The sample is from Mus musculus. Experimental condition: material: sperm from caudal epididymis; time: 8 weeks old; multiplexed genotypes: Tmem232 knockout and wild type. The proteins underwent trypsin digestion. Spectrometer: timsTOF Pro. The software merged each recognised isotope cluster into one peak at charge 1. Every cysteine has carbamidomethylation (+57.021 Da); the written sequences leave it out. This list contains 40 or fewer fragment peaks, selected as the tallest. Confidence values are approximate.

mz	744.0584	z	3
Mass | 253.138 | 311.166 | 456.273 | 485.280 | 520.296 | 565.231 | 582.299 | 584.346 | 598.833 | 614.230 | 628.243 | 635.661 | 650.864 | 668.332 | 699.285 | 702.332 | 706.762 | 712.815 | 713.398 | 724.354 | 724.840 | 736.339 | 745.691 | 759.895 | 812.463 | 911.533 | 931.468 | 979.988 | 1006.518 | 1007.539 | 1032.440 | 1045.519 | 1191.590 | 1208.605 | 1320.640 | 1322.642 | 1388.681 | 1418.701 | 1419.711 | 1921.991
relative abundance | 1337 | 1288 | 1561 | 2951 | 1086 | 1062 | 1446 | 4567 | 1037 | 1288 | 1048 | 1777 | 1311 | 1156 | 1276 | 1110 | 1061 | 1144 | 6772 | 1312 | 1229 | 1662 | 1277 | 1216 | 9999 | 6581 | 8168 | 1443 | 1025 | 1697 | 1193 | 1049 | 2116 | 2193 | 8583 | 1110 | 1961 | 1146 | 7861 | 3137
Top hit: AFLDFHSLPYQVVEVNPVR
Posterior probability: 90%
Formula: C105H156N26O28 | Monoisotopic mass: 2229.1582 Da | Precursor error: -2.2 ppm | Backbone bonds with an ion: 8 of 18 | Order not shown by the fragments: A1-F2, L3-L8, P9-Y10, N16-R19
Peak annotations:
y(8)^2	456.273
y(4)	485.280
y(9)^2	520.296
y(5)	584.346
y(6)	713.398
y(7)	812.463
y(8)	911.533
b(8)	931.468
y(17)^2	1006.518
b(10)	1191.590
b(12)	1418.701